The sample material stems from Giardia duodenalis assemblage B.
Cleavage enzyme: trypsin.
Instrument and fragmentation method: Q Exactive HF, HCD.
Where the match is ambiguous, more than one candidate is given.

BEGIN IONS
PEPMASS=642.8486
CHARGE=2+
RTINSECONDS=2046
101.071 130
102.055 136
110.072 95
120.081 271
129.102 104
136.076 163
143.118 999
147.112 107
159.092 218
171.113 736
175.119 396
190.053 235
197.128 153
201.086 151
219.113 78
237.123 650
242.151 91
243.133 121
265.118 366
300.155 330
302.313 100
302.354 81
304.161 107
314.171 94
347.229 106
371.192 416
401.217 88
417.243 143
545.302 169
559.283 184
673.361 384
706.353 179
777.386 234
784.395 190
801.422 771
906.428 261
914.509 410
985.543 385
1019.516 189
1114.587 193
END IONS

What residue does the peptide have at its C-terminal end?
R = arginine.

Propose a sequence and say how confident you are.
{"GIEAIQQQLER": "confident"}

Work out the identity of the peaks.
a2 at 143.118 | y6 at 801.422 | b2 at 171.113 | b4 at 371.192 | y7 at 914.509 | y1 at 175.119 | y8 at 985.543 | y5 at 673.361 | b3 at 300.155 | y9 at 1114.587 | y6-NH3 at 784.395 | y4 at 545.302 | int. EA at 201.086 | y3 at 417.243 | imm. E at 102.055 | imm. Q at 101.071 | int. IE at 243.133 | y2 at 304.161 | int. IEA at 314.171 | int. IQ at 242.151 | y6(2+) at 401.217